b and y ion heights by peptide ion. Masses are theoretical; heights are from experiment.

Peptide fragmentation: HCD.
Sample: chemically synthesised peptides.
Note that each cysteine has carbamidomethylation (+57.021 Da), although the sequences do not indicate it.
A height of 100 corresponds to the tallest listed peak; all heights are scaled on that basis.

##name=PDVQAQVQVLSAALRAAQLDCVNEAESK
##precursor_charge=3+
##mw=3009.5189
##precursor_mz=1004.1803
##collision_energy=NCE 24
m/z (Th)	Abund	ion
147.113	8	y1
213.087	44	b2
234.145	18	y2
312.155	59	b3
434.225	10	y4
440.214	73	b4
511.251	63	b5
639.310	43	b6
677.310	8	y6
738.378	45	b7
776.378	7	y7
788.944	8	b15++
824.462	10	b16++
852.423	13	y15++
859.981	16	b17++
866.437	23	b8
887.941	17	y16++
923.460	26	y17++
936.409	15	y8
965.505	29	b9
966.976	48	y18++
980.552	20	b19++
1023.518	61	y19++
1038.066	24	b20++
1051.436	10	y9
1073.052	38	y20++
1078.589	12	b10
1137.081	100	y21++
1164.520	10	y10
1186.616	92	y22++
1250.645	96	y23++
1286.163	100	y24++
1350.193	54	y25++
1399.727	14	y26++
//

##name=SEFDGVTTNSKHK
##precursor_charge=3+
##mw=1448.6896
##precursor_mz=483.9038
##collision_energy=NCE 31
m/z (Th)	Abund	ion
147.113	14	y1
217.082	90	b2
284.172	25	y2
307.174	1	y5++
357.698	3	y6++
364.150	4	b3
408.222	24	y7++
412.267	3	y3
457.756	7	y8++
479.177	1	b4
486.267	55	y9++
499.299	7	y4
536.199	1	b5
543.781	49	y10++
613.342	14	y5
617.315	100	y11++
635.267	1	b6
681.836	7	y12++
714.389	25	y6
815.437	80	y7
914.505	3	y8
971.527	17	y9
1086.554	8	y10
//

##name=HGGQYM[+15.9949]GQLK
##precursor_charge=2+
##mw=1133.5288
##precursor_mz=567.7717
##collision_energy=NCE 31
m/z (Th)	Abund	ion
147.113	43	y1
195.088	99	b2
252.109	16	b3
260.197	47	y2
345.637	26	b6++
374.148	16	b7++
380.168	23	b4
445.277	18	y4
543.231	34	b5
592.312	16	y5
690.266	16	b6
747.288	9	b7
755.376	19	y6
875.346	36	b8
940.456	39	y8
988.431	19	b9
997.477	100	y9
//

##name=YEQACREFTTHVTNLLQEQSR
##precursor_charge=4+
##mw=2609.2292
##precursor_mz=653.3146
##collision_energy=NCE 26
m/z (Th)	Abund	ion
175.119	5	y1
262.151	5	y2
293.113	8	b2
324.159	4	y5++
380.701	4	y6++
390.210	14	y3
519.252	28	y4
541.912	1	b13+++
579.927	11	b14+++
617.621	2	b15+++
647.311	99	y5
653.673	29	y16+++
655.316	2	b16+++
698.002	2	b17+++
707.016	2	y17+++
712.307	6	b11++
713.376	1	y12++
730.696	6	y18+++
741.016	1	b18+++
760.395	13	y6
761.841	7	b12++
773.382	29	y19+++
812.365	6	b13++
816.396	13	y20+++
837.434	3	y14++
869.386	77	b14++
873.479	3	y7
925.928	100	b15++
982.470	19	b16++
987.522	2	y8
1046.500	3	b17++
1088.569	6	y9
1111.021	2	b18++
1187.638	1	y10
1286.547	2	b10
//

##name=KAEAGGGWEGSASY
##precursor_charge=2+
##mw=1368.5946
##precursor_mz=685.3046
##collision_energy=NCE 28
m/z (Th)	Abund	ion
182.081	65	y1
200.139	5	b2
269.113	100	y2
329.182	8	b3
340.150	8	y3
379.185	4	b8++
400.219	8	b4
427.182	2	y4
443.706	8	b9++
457.241	4	b5
472.217	7	b10++
484.204	5	y5
514.262	4	b6
515.733	12	b11++
551.252	7	b12++
571.283	8	b7
594.768	25	b13++
613.246	5	y6
757.363	26	b8
886.405	28	b9
943.427	18	b10
1030.459	29	b11
1101.496	57	b12
1188.528	15	b13
//

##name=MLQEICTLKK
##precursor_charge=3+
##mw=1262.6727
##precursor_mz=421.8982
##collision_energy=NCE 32
m/z (Th)	Abund	ion
147.113	100	y1
245.132	17	b2
275.208	28	y2
325.189	12	y5++
381.731	5	y6++
388.292	9	y3
446.252	4	y7++
489.340	20	y4
566.823	5	y9++
649.370	36	y5
762.454	20	y6
891.497	24	y7
//

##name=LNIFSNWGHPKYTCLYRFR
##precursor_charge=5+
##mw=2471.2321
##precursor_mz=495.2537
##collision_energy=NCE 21
m/z (Th)	Abund	ion
175.119	2	y1
228.134	79	b2
341.218	20	b3
468.580	18	y10+++
508.261	2	y7++
514.266	8	y11+++
533.273	68	y12+++
589.792	2	y8++
595.300	66	y13+++
633.314	39	y14+++
662.325	100	y15+++
689.362	3	b6
702.366	21	y10++
711.348	82	y16+++
799.406	4	y12++
//

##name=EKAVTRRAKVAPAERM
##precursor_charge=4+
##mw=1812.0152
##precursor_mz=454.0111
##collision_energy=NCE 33
m/z (Th)	Abund	ion
150.058	2	y1
302.150	90	y5++
306.159	11	y2
337.668	4	y6++
404.251	3	b11+++
435.202	40	y3
460.281	2	b13+++
462.598	2	y12+++
495.621	7	y13+++
503.295	7	b14+++
506.239	89	y4
519.300	81	y14+++
520.820	5	b9++
555.329	7	b15+++
561.998	23	y15+++
570.354	6	b10++
603.292	100	y5
605.873	21	b11++
674.329	7	y6
689.917	2	b13++
//

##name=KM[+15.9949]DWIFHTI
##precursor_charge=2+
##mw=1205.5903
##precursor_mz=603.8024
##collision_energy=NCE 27
m/z (Th)	Abund	ion
132.102	18	y1
233.150	62	y2
370.208	63	y3
487.731	91	b7++
517.277	29	y4
538.255	75	b8++
837.396	100	b6
931.467	31	y7
974.455	36	b7
1078.503	31	y8
//

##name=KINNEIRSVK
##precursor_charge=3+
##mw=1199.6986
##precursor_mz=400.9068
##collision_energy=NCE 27
m/z (Th)	Abund	ion
147.113	29	y1
246.181	3	y2
301.703	37	y5++
423.246	8	y7++
478.270	11	b8++
480.267	60	y8++
489.314	8	y4
527.804	18	b9++
536.809	100	y9++
599.315	9	b5
602.398	5	y5
731.441	6	y6
845.484	9	y7
959.527	6	y8
//

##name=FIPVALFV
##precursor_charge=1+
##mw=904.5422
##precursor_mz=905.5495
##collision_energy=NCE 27
m/z (Th)	Abund	ion
261.160	16	b2
265.155	14	y2
358.213	10	b3
378.239	2	y3
449.276	3	y4
457.281	7	b4
528.318	100	b5
548.344	1	y5
641.402	32	b6
645.397	63	y6
758.481	1	y7
788.471	9	b7
//

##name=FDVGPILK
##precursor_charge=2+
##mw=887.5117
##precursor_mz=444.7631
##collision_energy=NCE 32
m/z (Th)	Abund	ion
147.113	27	y1
260.197	39	y2
263.103	61	b2
373.281	3	y3
470.334	28	y4
527.355	83	y5
626.424	100	y6
741.451	78	y7
//

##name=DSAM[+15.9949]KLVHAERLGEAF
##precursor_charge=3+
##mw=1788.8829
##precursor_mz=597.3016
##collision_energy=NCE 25
m/z (Th)	Abund	ion
166.086	100	y1
203.066	24	b2
237.123	22	y2
331.663	5	b6++
421.139	11	b4
446.730	7	y8++
449.726	74	b8++
485.245	20	b9++
515.259	75	y9++
549.766	7	b10++
564.793	13	y10++
621.336	18	y11++
662.318	11	b6
684.359	9	b12++
685.383	37	y12++
712.869	9	b13++
758.901	41	y13++
761.386	33	b7
777.391	45	b14++
794.419	68	y14++
812.909	87	b15++
821.415	22	y7
892.452	77	y8
1029.511	16	y9
//

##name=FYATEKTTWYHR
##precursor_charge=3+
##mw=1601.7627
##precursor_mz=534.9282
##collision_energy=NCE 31
m/z (Th)	Abund	ion
175.119	29	y1
311.139	19	b2
312.178	9	y2
475.241	16	y3
496.259	17	y7++
560.780	8	y8++
611.304	26	y9++
646.823	100	y10++
661.320	18	y4
728.354	37	y11++
762.368	31	y5
841.409	10	b7
863.416	21	y6
991.511	9	y7
//